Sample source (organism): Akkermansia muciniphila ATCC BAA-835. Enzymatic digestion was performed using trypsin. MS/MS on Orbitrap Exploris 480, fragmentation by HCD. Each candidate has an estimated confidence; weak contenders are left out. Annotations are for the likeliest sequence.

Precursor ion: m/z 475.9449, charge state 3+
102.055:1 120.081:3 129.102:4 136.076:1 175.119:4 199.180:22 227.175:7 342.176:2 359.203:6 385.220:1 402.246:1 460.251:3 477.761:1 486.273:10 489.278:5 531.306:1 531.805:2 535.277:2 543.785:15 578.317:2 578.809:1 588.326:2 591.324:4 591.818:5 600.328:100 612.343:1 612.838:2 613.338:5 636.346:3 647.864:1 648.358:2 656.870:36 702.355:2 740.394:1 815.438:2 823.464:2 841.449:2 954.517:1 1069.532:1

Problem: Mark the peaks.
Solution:
175.119 y1+
359.203 y3+
460.251 y4+
702.355 y6+
815.438 y7+
486.273 y8++
543.785 y9++
600.328 y10++
656.870 y11++
227.175 b2+
342.176 y3-NH3+
954.517 y8-NH3+
477.761 y8-NH3++
1069.532 y9-NH3+
535.277 y9-NH3++
591.324 y10-H2O++
591.818 y10-NH3++
647.864 y11-H2O++
648.358 y11-NH3++
199.180 a2+
385.220 internal IDR

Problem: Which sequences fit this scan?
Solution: LLIDRINQTPSR - confident

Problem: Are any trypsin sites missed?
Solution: 1, C-terminal to R5.

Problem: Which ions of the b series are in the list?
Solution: b2.

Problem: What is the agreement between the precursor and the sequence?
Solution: The theoretical value, m/z 475.9439, yields a relative error of +2.0 ppm.

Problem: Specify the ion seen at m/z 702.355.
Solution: The peak at m/z 702.355 comes from y6+, that is, the last 6 residues (NQTPSR), charge 1+.